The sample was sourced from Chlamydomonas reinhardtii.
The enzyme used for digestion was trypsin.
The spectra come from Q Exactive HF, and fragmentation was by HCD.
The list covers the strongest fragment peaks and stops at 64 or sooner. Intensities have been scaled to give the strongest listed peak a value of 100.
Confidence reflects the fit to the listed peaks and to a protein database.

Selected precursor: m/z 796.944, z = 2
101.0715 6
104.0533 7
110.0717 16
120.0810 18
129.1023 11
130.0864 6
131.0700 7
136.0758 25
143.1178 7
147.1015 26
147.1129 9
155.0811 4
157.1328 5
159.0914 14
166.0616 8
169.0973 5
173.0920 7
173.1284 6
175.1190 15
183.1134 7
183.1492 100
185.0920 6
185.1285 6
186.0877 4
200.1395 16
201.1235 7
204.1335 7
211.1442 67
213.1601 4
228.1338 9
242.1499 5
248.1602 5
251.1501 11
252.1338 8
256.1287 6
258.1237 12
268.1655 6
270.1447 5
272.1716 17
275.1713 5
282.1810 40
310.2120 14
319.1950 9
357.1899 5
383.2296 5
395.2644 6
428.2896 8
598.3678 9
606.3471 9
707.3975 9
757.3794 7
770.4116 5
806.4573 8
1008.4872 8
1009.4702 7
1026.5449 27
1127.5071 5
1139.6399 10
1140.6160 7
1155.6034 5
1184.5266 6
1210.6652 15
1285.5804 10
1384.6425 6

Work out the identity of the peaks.
147.1129	y1
248.1602	y2
319.1950	y3
606.3471	y6
707.3975	y7
806.4573	y8
1026.5449	y10
1139.6399	y11
1210.6652	y12
173.0920	b2
270.1447	b3
383.2296	b4
129.1023	y1-H2O
130.0864	y1-NH3
155.0811	b2-H2O
252.1338	b3-H2O
242.1499	a3
282.1810	internal PIA
395.2644	internal PIAL
136.0758	imm(Y)

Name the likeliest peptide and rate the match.
ATPIALGYVTSSIATK
Posterior probability: 90%

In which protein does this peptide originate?
Uncharacterized protein (CHLRE_09g392867v5, A0A2K3DCH9), residues 1470 to 1485 (other genes whose proteins hold it: 1).

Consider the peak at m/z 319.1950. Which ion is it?
Peak m/z 319.1950 -> y3: the last 3 residues (ATK), charge 1+.